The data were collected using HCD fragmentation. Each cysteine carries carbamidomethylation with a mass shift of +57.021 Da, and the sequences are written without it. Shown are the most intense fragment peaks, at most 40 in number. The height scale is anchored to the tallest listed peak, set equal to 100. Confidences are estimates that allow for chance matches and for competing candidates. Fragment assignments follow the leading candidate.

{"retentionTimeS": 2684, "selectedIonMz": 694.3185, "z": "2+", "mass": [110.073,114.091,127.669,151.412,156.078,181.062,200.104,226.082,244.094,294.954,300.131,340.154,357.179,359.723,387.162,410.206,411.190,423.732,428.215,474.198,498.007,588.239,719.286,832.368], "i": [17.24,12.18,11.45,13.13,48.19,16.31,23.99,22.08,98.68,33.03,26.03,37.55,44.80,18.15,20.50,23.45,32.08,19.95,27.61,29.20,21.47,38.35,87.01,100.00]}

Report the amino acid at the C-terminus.
H, histidine.

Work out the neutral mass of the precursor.
1386.622 Da, from (m/z − 1.00728) × 2.

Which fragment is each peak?
110.073 H immonium
156.078 y1
200.104 internal AQ
226.082 b2-H2O
244.094 b2
300.131 y3
340.154 b3-NH3
357.179 b3
387.162 y4
410.206 b4-H2O
411.190 b4-NH3
428.215 b4
474.198 y5
588.239 y6
719.286 y7
832.368 y8

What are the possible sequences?
- QDLAQLMNSSGSH 99%

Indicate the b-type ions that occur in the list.
b2, b3 and b4.

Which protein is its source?
COP9 signalosome complex subunit 4 (COPS4, Q9BT78), residues 7 to 19.

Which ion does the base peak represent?
The peak at m/z 832.368 is y8: the last 8 residues (LMNSSGSH), charge 1+.

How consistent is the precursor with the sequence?
With a calculated m/z of 694.3172, the error comes to +1.9 ppm.